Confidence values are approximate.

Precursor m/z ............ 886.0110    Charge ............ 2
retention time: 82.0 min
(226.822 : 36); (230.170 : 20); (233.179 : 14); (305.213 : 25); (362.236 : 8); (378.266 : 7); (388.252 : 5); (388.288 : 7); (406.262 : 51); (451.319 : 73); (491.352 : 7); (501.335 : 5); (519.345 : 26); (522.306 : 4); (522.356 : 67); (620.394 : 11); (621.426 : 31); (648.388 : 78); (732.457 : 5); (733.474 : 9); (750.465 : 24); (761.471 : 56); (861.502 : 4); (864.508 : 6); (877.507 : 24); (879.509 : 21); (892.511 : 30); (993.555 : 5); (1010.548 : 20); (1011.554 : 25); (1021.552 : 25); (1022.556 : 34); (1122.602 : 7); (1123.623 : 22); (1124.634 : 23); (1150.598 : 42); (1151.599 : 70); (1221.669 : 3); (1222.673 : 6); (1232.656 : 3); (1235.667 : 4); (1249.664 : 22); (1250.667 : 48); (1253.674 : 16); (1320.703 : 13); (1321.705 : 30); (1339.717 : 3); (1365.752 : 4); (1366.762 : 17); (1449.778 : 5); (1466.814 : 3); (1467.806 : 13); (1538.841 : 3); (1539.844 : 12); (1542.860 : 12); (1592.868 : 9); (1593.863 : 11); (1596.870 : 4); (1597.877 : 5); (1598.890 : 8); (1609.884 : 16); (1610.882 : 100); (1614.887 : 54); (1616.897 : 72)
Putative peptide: [TMTpro]-TLELMEEVAK[TMTpro] (prob. 0.99)
Modified residues: a TMTpro tag on the N-terminus and a TMTpro tag on K10; Chemical formula: C66[13C]14H137N13[15N]4O24S; Error: -1.1 ppm; Cleavages seen: 9 of 9; Observed mass: 1770.007 Da; Residues the ladder does not order: none
Interpreted peaks:
(226.822 : 36) = ?; (230.170 : 20) = ?; (233.179 : 14) = ?; (305.213 : 25) = cleaved tag; (362.236 : 8) = ?; (378.266 : 7) = a(1); (388.252 : 5) = ?; (388.288 : 7) = ?; (406.262 : 51) = b(1); (451.319 : 73) = y(1); (491.352 : 7) = a(2); (501.335 : 5) = b(2)-H2O; (519.345 : 26) = b(2); (522.306 : 4) = ?; (522.356 : 67) = y(2); (620.394 : 11) = a(3); (621.426 : 31) = y(3); (648.388 : 78) = b(3); (732.457 : 5) = y(4)-H2O; (733.474 : 9) = a(4); (750.465 : 24) = y(4); (761.471 : 56) = b(4); (861.502 : 4) = y(5)-H2O; (864.508 : 6) = ?; (877.507 : 24) = ?; (879.509 : 21) = y(5); (892.511 : 30) = b(5); (993.555 : 5) = a(6); (1010.548 : 20) = y(6); (1011.554 : 25) = y(6) isotope; (1021.552 : 25) = b(6); (1022.556 : 34) = ?; (1122.602 : 7) = a(7); (1123.623 : 22) = y(7); (1124.634 : 23) = y(7) isotope; (1150.598 : 42) = b(7); (1151.599 : 70) = ?; (1221.669 : 3) = a(8); (1222.673 : 6) = ?; (1232.656 : 3) = ?; (1235.667 : 4) = ?; (1249.664 : 22) = b(8); (1250.667 : 48) = ?; (1253.674 : 16) = ?; (1320.703 : 13) = b(9); (1321.705 : 30) = ?; (1339.717 : 3) = ?; (1365.752 : 4) = y(9); (1366.762 : 17) = ?; (1449.778 : 5) = ?; (1466.814 : 3) = ?; (1467.806 : 13) = ?; (1538.841 : 3) = ?; (1539.844 : 12) = ?; (1542.860 : 12) = ?; (1592.868 : 9) = ?; (1593.863 : 11) = ?; (1596.870 : 4) = ?; (1597.877 : 5) = ?; (1598.890 : 8) = ?; (1609.884 : 16) = ?; (1610.882 : 100) = ?; (1614.887 : 54) = ?; (1616.897 : 72) = ?

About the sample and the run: The proteins underwent trypsin digestion. For these measurements the instrument was Orbitrap Fusion Lumos.